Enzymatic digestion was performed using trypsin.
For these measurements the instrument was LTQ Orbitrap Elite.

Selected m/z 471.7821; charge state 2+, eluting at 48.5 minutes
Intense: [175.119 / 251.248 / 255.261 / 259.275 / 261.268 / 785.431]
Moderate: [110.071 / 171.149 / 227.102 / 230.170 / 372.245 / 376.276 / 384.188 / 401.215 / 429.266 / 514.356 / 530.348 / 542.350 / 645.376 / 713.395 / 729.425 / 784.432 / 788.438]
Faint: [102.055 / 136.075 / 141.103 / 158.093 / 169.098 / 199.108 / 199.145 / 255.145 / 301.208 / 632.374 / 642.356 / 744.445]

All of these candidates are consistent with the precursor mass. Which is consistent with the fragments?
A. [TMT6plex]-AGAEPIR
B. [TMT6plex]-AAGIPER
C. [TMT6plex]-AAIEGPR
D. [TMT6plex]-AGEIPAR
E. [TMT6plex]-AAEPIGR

B. Compare the matched b and y ions: 4 for A, 7 for B, 4 for C, 3 for D and 4 for E.

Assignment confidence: 0.95
Fragment annotation:
102.055  immonium E
158.093  y1-17
175.119  y1
230.170  whole tag
301.208  b1
372.245  b2
384.188  y3-17
401.215  y3
429.266  b3
514.356  a4
542.350  b4
642.356  y6